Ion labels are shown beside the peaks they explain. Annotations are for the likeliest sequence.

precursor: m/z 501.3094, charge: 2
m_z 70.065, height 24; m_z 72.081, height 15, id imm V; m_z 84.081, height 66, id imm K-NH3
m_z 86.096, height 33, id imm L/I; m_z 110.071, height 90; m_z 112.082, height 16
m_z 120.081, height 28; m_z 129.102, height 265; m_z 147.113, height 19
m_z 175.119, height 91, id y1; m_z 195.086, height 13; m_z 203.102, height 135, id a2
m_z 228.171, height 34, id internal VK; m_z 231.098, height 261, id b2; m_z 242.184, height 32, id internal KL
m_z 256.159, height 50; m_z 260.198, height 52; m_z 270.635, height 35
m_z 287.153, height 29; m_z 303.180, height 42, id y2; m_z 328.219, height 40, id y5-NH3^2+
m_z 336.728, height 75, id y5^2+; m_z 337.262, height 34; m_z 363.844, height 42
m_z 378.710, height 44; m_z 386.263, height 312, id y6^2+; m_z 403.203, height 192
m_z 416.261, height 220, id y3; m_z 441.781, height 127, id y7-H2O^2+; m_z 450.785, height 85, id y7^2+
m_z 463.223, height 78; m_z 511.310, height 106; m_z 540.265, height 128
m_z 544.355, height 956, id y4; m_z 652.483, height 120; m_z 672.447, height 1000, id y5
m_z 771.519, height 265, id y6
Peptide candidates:
#1 TEVKKLQR (prob. 99%)
Monoisotopic mass: 1000.6029 Da
Precursor mass error: +1.3 ppm
Order not shown by the fragments: none

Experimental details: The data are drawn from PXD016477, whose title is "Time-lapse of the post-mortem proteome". Source species: Mus musculus. The sample: strain: CBB6F1; material: mandible (dentary); genotype: wild type; treatment: post-mortem at 21 °C; time: 24 h post-mortem. Cleavage enzyme: trypsin. The mass spectrometer used for acquisition was Q Exactive.